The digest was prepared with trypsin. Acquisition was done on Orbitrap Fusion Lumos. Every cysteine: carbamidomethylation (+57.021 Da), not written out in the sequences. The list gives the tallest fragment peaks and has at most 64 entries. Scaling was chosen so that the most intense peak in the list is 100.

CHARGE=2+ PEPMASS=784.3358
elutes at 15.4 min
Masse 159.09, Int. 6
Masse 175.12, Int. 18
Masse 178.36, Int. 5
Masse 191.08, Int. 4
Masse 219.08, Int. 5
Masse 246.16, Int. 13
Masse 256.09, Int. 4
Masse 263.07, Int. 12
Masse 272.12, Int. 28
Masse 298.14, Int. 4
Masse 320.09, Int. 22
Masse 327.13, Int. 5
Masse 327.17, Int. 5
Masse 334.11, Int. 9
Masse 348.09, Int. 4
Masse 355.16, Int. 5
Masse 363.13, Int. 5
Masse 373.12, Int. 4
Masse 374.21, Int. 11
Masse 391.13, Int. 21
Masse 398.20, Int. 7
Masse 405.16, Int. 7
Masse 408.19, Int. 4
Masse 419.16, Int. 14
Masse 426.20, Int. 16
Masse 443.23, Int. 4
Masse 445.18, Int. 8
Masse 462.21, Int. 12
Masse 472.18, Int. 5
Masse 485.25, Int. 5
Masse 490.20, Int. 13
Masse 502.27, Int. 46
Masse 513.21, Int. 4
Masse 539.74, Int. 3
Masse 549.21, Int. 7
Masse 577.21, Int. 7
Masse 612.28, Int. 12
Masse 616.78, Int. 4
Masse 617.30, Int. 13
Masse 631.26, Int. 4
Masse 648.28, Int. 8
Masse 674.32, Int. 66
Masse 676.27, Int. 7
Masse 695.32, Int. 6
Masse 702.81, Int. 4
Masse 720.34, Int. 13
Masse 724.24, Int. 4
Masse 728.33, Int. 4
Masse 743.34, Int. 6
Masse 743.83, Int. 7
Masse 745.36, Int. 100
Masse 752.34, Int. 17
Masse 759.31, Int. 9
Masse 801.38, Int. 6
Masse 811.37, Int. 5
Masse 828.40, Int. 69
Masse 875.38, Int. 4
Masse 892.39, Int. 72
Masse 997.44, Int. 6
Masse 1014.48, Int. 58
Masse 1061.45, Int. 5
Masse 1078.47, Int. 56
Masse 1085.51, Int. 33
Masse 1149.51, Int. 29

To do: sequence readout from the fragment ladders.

Precursor m/z 784.3358 at 2+ works out to 1566.657 Da neutral mass.

y fragments, read from the C-terminus, starting with one water and one proton (19.018):
y1 175.12: +156.10 = R
y2 246.16: +71.04 = A
y3 374.21: +128.05 = Q
y4 502.27: +128.06 = Q
y5 617.30: +115.03 = D
y6 674.32: +57.02 = G
y7 745.36: +71.04 = A
y8 892.39: +147.03 = M(+15.99)
y9 1078.47: +186.08 = W
y10 1149.51: +71.04 = A
Going from the last y ion to the whole peptide (MH+): 418.15 = an unassigned stretch

b series read N-terminus first; origin at a proton (1.007):
b 272.12: +271.11 = a gap that may be D + R (this step gives no order)
b 419.16: +147.04 = M(+15.99)
b 490.20: +71.04 = A

Result: [271.11 Da]M(ox)AWM(ox)AGDQQAR, incomplete where a mass is shown.

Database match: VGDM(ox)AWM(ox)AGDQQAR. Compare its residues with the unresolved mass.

Gap 271.11 -> VGD (271.117)
Calculated mass 1566.656 Da; observed 1566.657 Da.

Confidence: 99%
Peak labels:
imm(W) 159.09
y1+ 175.12
internal M(ox)A-CO 191.08
internal M(ox)A 219.08
y2+ 246.16
internal DM(ox) 263.07
b3+ 272.12
internal GDM(ox) 320.09
internal DM(ox)A 334.11
b4-CH4SO+ 355.16
y3+ 374.21
internal GDM(ox)A 391.13
internal M(ox)AW 405.16
b4+ 419.16
b5-CH4SO+ 426.20
a5+ 462.21
b5-H2O+ 472.18
y4-NH3+ 485.25
b5+ 490.20
y4+ 502.27
y9++ 539.74
b6-CH4SO+ 612.28
y5+ 617.30
y6+ 674.32
y7-NH3+ 728.33
y7+ 745.36
p-CH4SO++ 752.34
b7-CH4SO+ 759.31
y8-CH4SO+ 828.40
y8-NH3+ 875.38
y8+ 892.39
y9-CH4SO+ 1014.48
y9-NH3+ 1061.45
y9+ 1078.47
y10-CH4SO+ 1085.51
y10+ 1149.51